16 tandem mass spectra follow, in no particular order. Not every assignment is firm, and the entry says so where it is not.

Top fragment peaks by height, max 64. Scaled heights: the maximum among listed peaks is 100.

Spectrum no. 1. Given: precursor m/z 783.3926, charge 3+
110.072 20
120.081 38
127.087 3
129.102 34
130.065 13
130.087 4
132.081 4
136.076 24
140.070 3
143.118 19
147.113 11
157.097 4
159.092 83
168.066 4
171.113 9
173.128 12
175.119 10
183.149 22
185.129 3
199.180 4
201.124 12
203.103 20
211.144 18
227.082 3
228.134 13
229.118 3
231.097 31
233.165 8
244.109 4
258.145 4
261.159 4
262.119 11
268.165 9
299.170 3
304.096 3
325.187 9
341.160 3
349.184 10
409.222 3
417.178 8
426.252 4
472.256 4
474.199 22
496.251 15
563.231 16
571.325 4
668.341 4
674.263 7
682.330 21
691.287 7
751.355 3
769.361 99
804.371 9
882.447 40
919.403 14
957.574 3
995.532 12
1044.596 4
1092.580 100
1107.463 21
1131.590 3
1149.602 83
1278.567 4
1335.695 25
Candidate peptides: {"GLPINFVSQLGLGMDIQGDDEK at M+2": "70%", "GLPIN[+0.9840]FVSQLGLGMDIQGDDEK at M+1": "10%"}
Protein match: Bifunctional lysine-specific demethylase and histidyl-hydroxylase (NEMVEDRAFT_v1g216486, A7SRW4)
Marked peaks (top candidate):
immonium F 120.081
y1-18 129.102
y10 1107.463
a2 143.118
y5 563.231
y8 919.403
y1 147.113
b3 268.165
b2 171.113
y7 804.371
y6 691.287
y6-17 674.263
y1-17 130.087
y2-18 258.145
y14-17(2+) 751.355

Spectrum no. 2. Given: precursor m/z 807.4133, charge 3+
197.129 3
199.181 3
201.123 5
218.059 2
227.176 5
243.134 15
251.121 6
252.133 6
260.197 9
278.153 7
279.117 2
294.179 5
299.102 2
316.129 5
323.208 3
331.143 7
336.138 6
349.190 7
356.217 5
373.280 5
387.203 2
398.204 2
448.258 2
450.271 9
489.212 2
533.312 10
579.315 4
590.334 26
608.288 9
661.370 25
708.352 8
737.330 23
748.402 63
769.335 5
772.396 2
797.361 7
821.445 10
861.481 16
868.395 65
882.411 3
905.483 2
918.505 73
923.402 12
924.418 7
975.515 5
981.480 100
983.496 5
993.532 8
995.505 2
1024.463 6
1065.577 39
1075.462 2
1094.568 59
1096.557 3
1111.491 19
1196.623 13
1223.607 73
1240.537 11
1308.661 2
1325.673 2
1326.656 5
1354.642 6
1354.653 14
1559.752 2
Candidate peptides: {"VPQSGPC[+57.0215]AALLEMFGISAGC[+57.0215]IIK at M+1": "99%"}
Modified residues: carbamidomethylation on C7 and carbamidomethylation on C20
Backbone bonds with an ion: 15 of 22
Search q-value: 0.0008
Protein match: transketolase (NEMVEDRAFT_v1g87200, A7RMW9)
Marked peaks:
b10 981.480
b12 1223.607
y9 918.505
b9 868.395
y7 748.402
b11 1094.568
y10 1065.577
y5 590.334
y6 661.370
y8 861.481
int(LE) 243.134
b13 1354.653
y11 1196.623
y4 533.312
y2 260.197
b8 797.361
int(GC[+57.0215]I) 331.143
int(MF-28) 251.121
int(MFG) 336.138
int(IS) 201.123
a13 1326.656
y3 373.280
int(LLE) 356.217
int(LL) 227.176
b2 197.129
int(LL-28) 199.181
int(C[+57.0215]II) 387.203
y19-18(2+) 995.505
int(GC[+57.0215]) 218.059
int(MF) 279.117
y12 1325.673

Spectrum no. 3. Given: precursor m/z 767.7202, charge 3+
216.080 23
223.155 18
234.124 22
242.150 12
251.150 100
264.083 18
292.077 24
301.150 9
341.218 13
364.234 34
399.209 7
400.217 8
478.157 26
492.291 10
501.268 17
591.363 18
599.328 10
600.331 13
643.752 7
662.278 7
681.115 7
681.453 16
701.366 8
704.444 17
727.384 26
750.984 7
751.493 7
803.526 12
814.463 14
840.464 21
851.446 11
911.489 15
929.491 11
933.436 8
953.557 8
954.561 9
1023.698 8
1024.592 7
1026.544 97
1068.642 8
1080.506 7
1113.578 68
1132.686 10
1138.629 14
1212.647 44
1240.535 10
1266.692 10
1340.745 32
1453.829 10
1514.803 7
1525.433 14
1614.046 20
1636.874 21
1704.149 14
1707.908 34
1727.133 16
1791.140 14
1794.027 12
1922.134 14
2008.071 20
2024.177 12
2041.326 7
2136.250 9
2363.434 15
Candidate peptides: {"C[+57.0215]MWLALEQQNALIQSLHSR at M+3": "50%", "C[+57.0215]MWLALEQ[+0.9840]QNALIQSLHSR at M+2": "35%"}
Protein match: Uncharacterized protein (NEMVEDRAFT_v1g210025, A7SC72)
Marked peaks (top candidate):
y15 1707.908
y6 727.384
b3 478.157
b2 292.077
y14 1636.874
y7 840.464
a2 264.083
y10 1138.629
y5 M+1 600.331
y5 599.328
y11 1266.692
y8 M+1 954.561
y8 953.557
y9 1024.592
y3 399.209
b5 662.278

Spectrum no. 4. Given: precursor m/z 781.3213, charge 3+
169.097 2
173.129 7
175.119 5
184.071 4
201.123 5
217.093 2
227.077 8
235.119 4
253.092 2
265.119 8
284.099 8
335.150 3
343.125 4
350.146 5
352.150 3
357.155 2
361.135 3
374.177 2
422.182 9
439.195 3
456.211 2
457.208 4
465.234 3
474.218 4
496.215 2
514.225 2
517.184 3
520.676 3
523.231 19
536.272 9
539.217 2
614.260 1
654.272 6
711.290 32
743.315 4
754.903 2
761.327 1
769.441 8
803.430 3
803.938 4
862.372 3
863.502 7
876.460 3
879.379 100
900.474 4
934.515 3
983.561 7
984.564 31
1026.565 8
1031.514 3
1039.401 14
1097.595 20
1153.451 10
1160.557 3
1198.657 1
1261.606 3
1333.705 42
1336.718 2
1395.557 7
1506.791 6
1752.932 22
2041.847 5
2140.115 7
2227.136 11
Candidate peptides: not identified

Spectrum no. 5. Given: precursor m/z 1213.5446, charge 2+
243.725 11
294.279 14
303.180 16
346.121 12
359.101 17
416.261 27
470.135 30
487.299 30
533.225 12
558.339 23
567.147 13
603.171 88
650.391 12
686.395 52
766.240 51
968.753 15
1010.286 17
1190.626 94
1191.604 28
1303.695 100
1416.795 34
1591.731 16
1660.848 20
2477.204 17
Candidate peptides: {"C[+57.0215]N[-17.0265]TEDYDELIDEFIQAALQR": "70%"}
Marked peaks:
y11 1303.695
y10 1190.626
b5 603.171
y6 686.395
b6 766.240
y12 1416.795
b4-18 470.135
y4 487.299
y3 416.261
y5 558.339
y14 1660.848
b8 1010.286
b3 359.101
y2 303.180

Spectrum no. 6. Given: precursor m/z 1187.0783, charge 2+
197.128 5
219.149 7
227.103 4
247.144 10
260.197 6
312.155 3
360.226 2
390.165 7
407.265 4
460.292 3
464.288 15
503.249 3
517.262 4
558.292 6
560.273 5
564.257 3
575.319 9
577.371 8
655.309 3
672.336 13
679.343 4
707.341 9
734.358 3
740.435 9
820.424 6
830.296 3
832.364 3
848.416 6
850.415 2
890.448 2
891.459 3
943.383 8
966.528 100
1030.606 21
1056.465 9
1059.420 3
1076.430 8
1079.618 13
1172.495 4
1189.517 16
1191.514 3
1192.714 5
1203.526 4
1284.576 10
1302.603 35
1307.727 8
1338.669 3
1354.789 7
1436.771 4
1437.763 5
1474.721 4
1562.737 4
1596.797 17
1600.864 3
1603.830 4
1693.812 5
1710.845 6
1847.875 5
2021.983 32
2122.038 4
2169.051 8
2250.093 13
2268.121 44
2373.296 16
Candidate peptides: {"FIEC[+57.0215]FIAEQNMVGVAVGC[+57.0215]ATR at M+1": "45%", "ILM[+15.9949]IFFRSRLC[+57.0215]SGEEMVNPG at M+1": "5%"}
Marked peaks (top candidate):
b17-18 1847.875
y15 1562.737
y7 734.358
y9 M+1 891.459
y5 564.257
y9 890.448

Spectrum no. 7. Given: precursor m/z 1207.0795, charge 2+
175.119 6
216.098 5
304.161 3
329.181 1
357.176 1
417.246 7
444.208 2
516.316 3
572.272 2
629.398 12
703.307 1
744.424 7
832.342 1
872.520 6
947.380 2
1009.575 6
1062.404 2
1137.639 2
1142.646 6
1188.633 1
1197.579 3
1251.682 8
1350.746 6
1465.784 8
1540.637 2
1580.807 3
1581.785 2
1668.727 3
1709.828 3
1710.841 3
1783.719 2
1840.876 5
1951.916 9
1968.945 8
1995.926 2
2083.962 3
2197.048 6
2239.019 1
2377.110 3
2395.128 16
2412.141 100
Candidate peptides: {"SQLDQMEDDVNQHKDLVIER at M+1": "99%"}
Modified residues: none
Backbone bonds with an ion: 18 of 19
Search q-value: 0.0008
Protein match: V-type proton ATPase subunit G (NEMVEDRAFT_v1g191954, A7SP62)
Marked peaks:
precursor 2412.141
y5 629.398
y16-17 1951.916
y12 1465.784
y16 1968.945
y10 1251.682
y6 744.424
y3 417.246
y18 2197.048
y8 1009.575
y11 1350.746
y7 872.520
y1 175.119
y15 1840.876
b2 216.098
y17 2083.962
y14 M+1 1710.841
y2 304.161
precursor-18(2+) 1197.579
y4 516.316
y13 1580.807
y14 1709.828
b14 1668.727
b13 1540.637
b9 1062.404
b17 1995.926
b8 947.380
b4 444.208
b5 572.272
y9 1137.639
b6 703.307
int(QLD) 357.176
b7 832.342
b3 329.181

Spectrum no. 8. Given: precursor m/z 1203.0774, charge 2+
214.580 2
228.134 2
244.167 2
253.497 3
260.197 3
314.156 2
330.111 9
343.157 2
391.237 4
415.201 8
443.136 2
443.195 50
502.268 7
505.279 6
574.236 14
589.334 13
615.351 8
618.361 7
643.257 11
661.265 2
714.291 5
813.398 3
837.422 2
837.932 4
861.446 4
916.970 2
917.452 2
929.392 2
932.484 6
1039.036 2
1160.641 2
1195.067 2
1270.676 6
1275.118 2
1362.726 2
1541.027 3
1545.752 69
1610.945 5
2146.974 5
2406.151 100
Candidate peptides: {"C[+39.9949]SVLMSAKPGC[+57.0215]WIAGADINMLK": "70%"}
Marked peaks:
y14 1545.752
b4 443.195
b5 574.236
b6-18 643.257
b3 330.111
a4 415.201
y5 618.361
y4 505.279
y9 932.484
b7-18 714.291
y8 861.446
y3 391.237
y2 260.197
int(DIN) 343.157
y15(2+) 837.422
int(IN) 228.134
b6 661.265

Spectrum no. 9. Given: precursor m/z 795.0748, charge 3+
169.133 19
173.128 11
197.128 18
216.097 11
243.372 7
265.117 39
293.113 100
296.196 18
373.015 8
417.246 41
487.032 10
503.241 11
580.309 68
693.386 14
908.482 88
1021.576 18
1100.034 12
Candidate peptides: {"YELPVVMAAMEQLSQIYGNVK": "90%"}
Modified residues: none
Backbone bonds with an ion: 7 of 20
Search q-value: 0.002
Protein match: Perilipin (NEMVEDRAFT_v1g237612, A7SZB9)
Marked peaks:
b2 293.113
y8 908.482
y5 580.309
y4 417.246
a2 265.117
int(PV-28) 169.133
y9 1021.576
int(PV) 197.128
int(PVV) 296.196
y6 693.386
int(SQ) 216.097
b4 503.241

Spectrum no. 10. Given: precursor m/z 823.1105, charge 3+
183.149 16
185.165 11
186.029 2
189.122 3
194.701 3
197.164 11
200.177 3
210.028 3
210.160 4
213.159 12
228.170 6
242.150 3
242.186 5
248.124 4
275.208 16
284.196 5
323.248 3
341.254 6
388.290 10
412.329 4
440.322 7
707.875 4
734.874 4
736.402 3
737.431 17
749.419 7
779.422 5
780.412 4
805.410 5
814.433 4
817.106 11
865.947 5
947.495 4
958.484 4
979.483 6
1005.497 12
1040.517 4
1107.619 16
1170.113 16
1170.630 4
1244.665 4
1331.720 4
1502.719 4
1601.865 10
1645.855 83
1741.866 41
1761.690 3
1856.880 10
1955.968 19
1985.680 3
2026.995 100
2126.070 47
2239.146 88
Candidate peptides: {"KVLVAVDGSEHSHAALDWYLKK at M+1": "99%"}
Modified residues: none
Backbone bonds with an ion: 13 of 21
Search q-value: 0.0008
Protein match: UspA domain-containing protein (NEMVEDRAFT_v1g242155, A7S1B4)
Marked peaks:
y18 2026.995
y20 2239.146
y19 2126.070
y15 1741.866
y17 1955.968
y5 737.431
y9 1107.619
y2 275.208
y18-17(2+) 1005.497
int(VL) 213.159
int(VL-28) 185.165
precursor-17(3+) 817.106
y3 388.290
y16 1856.880
b4 440.322
b3 341.254
b2 228.170
int(LK) 242.186
int(LVA) 284.196
y11 1331.720
y10 1244.665
a4 412.329
b18(2+) 958.484
b2-18 210.160
b3-18 323.248
a2 200.177

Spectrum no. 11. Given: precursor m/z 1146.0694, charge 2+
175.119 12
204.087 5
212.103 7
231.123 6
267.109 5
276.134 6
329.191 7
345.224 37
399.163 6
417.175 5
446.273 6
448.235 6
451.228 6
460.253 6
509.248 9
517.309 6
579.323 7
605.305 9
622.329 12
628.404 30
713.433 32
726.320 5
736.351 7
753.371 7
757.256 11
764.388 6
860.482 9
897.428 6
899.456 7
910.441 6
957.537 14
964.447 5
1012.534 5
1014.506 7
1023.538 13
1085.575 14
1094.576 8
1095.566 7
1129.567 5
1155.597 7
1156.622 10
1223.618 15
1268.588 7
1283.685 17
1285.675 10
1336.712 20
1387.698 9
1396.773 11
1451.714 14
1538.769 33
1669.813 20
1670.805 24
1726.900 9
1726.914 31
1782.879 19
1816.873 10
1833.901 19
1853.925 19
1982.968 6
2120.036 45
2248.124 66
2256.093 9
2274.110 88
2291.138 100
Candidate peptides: {"EGFTEPTMIQAQGWPVALTGR at M+2": "50%", "EGFTEPTMIQAQ[+0.9840]GWPVALTGR at M+1": "25%"}
Marked peaks (top candidate):
y7 713.433
y12 1283.685
y1 175.119
y13 1396.773
y5 517.309
y4 446.273
b4-18 417.175

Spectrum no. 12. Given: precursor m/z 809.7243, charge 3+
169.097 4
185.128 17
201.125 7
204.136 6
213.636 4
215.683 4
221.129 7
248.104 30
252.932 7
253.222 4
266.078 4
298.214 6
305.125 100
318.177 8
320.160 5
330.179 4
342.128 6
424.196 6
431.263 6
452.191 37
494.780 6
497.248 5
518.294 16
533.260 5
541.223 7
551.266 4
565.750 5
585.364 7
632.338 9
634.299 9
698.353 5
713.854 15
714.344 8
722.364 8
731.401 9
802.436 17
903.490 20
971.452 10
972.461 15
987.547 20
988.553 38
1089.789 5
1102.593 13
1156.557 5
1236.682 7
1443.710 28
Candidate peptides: {"[+43.0058]-GFGFVTFANPEDAQTAVNSLNGK": "90%"}
Modified residues: carbamylation on the N-terminus
Backbone bonds with an ion: 14 of 22
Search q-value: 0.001
Protein match: RRM domain-containing protein (NEMVEDRAFT_v1g246171, A7SMA7)
Marked peaks:
b3 305.125
b4 452.191
b2 248.104
y14 1443.710
y9 903.490
y8 802.436
y5 518.294
y14-17(2+) 713.854
y11 1102.593
b6-18 634.299
y7 731.401
y6 632.338
y3 318.177
y14(2+) 722.364
int(VT) 201.125
int(PEDAQ) 541.223
y2 204.136
int(PED) 342.128
y4 431.263
a4 424.196
b5-18 533.260
int(TFA) 320.160
b5 551.266

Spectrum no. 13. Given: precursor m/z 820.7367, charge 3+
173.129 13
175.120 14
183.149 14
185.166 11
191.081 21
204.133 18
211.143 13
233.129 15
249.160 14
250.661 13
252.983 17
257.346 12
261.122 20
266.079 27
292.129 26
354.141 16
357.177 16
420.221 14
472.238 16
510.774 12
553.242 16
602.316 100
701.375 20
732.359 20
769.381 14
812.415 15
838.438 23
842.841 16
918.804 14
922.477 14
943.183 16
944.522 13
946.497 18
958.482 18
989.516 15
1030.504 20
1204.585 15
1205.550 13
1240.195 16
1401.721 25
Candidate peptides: {"[+43.0058]-FYQASTSELYGLVQEVPQTEK": "40%"}
Marked peaks:
y5 602.316
b1 191.081
y6 701.375
y8 958.482
int(VQE) 357.177
b2 354.141
b4 553.242
y7-18 812.415

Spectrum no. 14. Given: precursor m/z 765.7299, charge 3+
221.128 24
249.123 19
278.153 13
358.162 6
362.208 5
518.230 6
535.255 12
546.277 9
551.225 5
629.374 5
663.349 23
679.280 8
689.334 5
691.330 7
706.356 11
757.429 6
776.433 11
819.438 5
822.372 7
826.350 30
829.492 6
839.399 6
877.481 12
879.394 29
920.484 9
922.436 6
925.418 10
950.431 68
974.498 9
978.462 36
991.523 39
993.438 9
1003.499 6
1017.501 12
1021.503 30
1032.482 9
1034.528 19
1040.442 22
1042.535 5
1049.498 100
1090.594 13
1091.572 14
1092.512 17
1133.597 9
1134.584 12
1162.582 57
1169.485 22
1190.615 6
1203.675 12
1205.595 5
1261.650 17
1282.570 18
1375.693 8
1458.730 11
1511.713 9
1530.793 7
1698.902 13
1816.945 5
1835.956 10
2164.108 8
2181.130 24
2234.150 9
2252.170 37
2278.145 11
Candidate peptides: {"APTFHHMQVLVNTVK[+57.0215]QEMK": "30%"}
Marked peaks:
b9 1049.498
b8 950.431
b10 1162.582
a9 1021.503
y8 1034.528
b11 1261.650
y2 278.153
a10 1134.584
y8-17 1017.501
y4 535.255
b13-18 1458.730
y7 920.484
y9 1133.597
b12 1375.693
b6 691.330
b7 822.372
y4-17 518.230
a8 922.436
y6 819.438

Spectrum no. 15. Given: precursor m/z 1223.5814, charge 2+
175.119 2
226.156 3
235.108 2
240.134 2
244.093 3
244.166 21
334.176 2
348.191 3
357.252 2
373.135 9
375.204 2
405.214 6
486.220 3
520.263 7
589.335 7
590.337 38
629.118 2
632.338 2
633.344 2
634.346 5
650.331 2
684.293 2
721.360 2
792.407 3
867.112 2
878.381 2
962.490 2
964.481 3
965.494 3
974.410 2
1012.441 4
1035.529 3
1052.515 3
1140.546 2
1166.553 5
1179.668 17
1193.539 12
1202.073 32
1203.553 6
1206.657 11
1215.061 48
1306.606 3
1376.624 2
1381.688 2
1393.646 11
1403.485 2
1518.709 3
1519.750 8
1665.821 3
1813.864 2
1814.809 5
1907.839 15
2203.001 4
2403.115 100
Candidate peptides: {"DQELFFFHELSPGSC[+57.0215]FFLPK at M+1": "99%"}
Modified residues: carbamidomethylation on C15
Backbone bonds with an ion: 10 of 19
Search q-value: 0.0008
Protein match: threonine--tRNA ligase (NEMVEDRAFT_v1g219591, A7SYN6)
Marked peaks:
y2 244.166
b9 1193.539
b11 1393.646
b3 373.135
b2 244.093
y9 1052.515
b10 1306.606
y2-18 226.156
y14 1665.821
b4 486.220
b11-17 1376.624
y12 1381.688
y3 357.252

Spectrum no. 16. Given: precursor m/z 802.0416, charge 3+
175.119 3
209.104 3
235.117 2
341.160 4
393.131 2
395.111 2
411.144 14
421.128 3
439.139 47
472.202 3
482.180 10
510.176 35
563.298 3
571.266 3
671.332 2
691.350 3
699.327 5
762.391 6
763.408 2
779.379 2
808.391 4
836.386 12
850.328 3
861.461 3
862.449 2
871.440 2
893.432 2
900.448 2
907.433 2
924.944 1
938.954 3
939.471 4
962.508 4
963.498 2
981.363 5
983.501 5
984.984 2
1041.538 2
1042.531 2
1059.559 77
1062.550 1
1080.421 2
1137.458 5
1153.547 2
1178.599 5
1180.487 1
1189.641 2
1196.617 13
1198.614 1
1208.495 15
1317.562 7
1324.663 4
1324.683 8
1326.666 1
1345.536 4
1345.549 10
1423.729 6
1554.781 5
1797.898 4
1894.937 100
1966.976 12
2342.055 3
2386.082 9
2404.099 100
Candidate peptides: {"C[+39.9949]GTHAPGWMVGAHPTVAQGMVTR": "70%"}
Marked peaks:
precursor 2404.099
y18 1894.937
y10 1059.559
b4 439.139
b5 510.176
b12 1208.495
a4 411.144
y11 1196.617
b13 1345.549
b9-18(2+) 482.180
y13 1324.683
a13 1317.562
y14 1423.729
y7 762.391
b11 1137.458
b9 981.363
y15 1554.781
y19(2+) 983.501
y11-18 1178.599
y17 1797.898
y18-17(2+) 939.471
y9 962.508
int(PGW) 341.160
b8 850.328
b4-18 421.128
y18-18(2+) 938.954
int(PGWM) 472.202
y8 861.461
int(PGWMV) 571.266
y5 563.298
y1 175.119
y6 691.350
int(HA) 209.104
y10-17 1042.531
int(HP) 235.117
y10-18 1041.538

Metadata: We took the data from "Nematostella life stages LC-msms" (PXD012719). The sample was obtained from Nematostella vectensis. Digestion enzyme: trypsin. Tandem mass spectra were obtained on Q Exactive. Note that fragments of known charge are reported as if singly charged.